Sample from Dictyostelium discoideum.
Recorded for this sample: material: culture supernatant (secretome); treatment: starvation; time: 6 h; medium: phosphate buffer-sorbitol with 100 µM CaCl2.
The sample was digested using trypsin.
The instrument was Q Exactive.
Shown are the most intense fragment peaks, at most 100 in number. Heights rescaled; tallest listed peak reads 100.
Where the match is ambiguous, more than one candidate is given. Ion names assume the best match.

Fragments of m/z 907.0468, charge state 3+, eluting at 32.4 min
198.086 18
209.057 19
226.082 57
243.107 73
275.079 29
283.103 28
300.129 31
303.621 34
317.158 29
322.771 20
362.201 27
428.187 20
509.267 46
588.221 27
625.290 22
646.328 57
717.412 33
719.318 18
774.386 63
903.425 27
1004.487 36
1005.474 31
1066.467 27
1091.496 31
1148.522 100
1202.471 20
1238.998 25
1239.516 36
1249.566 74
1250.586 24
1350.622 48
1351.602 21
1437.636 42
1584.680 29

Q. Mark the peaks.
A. b2-NH3 (226.082) | b2 (243.107) | C[Carbamidomethyl]GG internal (275.079) | b3-NH3 (283.103) | b3 (300.129) | y3 (362.201) | b4 (428.187) | y4 (509.267) | b5 (588.221) | y12++ (625.290) | y5 (646.328) | y14++ (719.318) | y7 (774.386) | y8 (903.425) | y9 (1004.487) | y20++ (1066.467) | y10 (1091.496) | y11 (1148.522) | y23++ (1238.998) | y12 (1249.566) | y13 (1350.622) | y14 (1437.636)

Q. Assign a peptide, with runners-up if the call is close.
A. NQGQC[Carbamidomethyl]GGC[Carbamidomethyl]WSFSTTGSTEGAHFQSK
Probability: 0.99

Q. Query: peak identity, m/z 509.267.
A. The signal at m/z 509.267 corresponds to y4, namely the last 4 residues (FQSK), charge 1+.